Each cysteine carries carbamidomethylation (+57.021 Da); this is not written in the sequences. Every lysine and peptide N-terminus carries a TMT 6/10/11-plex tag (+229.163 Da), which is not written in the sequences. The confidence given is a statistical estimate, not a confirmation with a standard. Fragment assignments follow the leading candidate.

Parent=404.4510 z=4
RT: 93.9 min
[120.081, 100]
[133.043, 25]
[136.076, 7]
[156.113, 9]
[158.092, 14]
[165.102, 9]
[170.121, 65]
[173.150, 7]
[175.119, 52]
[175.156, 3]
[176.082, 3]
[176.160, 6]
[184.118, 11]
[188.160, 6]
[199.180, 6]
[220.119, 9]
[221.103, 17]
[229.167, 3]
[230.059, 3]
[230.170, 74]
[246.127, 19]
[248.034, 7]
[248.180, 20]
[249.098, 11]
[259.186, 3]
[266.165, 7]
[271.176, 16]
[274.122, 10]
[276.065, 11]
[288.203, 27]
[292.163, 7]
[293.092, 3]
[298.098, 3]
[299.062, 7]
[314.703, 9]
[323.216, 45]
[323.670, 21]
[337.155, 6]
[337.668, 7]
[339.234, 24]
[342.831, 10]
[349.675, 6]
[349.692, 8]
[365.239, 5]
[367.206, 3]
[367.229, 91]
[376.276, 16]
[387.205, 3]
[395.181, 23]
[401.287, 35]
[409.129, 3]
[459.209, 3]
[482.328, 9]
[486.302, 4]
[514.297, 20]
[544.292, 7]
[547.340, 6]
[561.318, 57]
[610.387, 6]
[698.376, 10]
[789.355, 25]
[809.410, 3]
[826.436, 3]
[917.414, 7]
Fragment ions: 175.119 [y1] | 288.203 [y2] | 401.287 [y3] | 561.318 [y4] | 698.376 [y5] | 349.692 [y5++] | 826.436 [y6] | 367.229 [b1] | 184.118 [b1++] | 514.297 [b2] | 337.668 [b3++] | 789.355 [b4] | 395.181 [b4++] | 917.414 [b5] | 459.209 [b5++] | 158.092 [y1-NH3] | 271.176 [y2-NH3] | 544.292 [y4-NH3] | 809.410 [y6-NH3] | 339.234 [a1] | 486.302 [a2] | 246.127 [int(CL-CO)] | 274.122 [int(CL)] | 276.065 [int(CD)] | 298.098 [int(HC)] | 387.205 [int(CLL)] | 120.081 [immonium F] | 133.043 [immonium C(cam)] | 230.170 [tag ion]
Proposed peptide: HFCDQHCLLR (secure, 99%)
PTMs: only the fixed ones; Calculated monoisotopic mass: 1613.7758 Da; Explained intensity: 65%; Bonds covered: 9 of 9; Observed mass: 1613.775 Da; Stretches of unproven order: none

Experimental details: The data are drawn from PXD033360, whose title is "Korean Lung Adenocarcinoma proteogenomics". The analysed material came from Homo sapiens. Recorded for this sample: material: lung tissue; clinical group: never-smoker lung adenocarcinoma without EGFR or ALK alteration; extract: tryptic peptides, high-pH reversed-phase fraction, global proteome; fraction: 16. The peptides result from digestion with trypsin. The peptide ions were fragmented by HCD; the mass spectrometer was Q Exactive.